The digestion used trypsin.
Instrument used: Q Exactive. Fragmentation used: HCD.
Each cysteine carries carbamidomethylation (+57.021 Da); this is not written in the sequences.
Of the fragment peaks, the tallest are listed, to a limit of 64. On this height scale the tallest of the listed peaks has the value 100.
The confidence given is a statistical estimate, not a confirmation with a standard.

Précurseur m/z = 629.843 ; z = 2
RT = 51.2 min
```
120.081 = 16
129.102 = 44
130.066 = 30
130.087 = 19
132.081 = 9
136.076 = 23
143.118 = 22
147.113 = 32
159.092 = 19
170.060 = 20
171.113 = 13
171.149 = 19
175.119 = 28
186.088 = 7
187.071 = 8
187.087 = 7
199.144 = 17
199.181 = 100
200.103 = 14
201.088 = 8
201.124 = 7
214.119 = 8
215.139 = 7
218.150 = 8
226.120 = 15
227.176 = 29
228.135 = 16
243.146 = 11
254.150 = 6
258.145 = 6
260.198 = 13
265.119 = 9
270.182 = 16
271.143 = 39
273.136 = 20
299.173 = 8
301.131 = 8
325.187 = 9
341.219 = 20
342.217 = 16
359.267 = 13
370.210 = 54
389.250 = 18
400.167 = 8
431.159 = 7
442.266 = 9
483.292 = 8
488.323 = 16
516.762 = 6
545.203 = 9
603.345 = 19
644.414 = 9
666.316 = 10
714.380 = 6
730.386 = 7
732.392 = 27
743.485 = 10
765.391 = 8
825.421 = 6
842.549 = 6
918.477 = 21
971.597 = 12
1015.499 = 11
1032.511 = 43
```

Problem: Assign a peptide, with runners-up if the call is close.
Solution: LINWEDVNKK (prob. 99%)

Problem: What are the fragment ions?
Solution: y1 147.113; y3 389.250; y4 488.323; y5 603.345; y6 732.392; y7 918.477; y8 1032.511; y8²⁺ 516.762; b2 227.176; b3 341.219; y1-H2O 129.102; y1-NH3 130.087; y6-H2O 714.380; y8-NH3 1015.499; a2 199.181; int. WED 431.159; int. NWED 545.203; imm. W 159.092

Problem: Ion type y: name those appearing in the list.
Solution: y1, y3, y4, y5, y6, y7 and y8.

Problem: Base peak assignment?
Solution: m/z 199.181, ion a2, the first 2 residues (LI), charge 1+, minus CO.

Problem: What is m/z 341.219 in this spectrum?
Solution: m/z: 341.219 | Ion: b3 | Description: the first 3 residues (LIN), charge 1+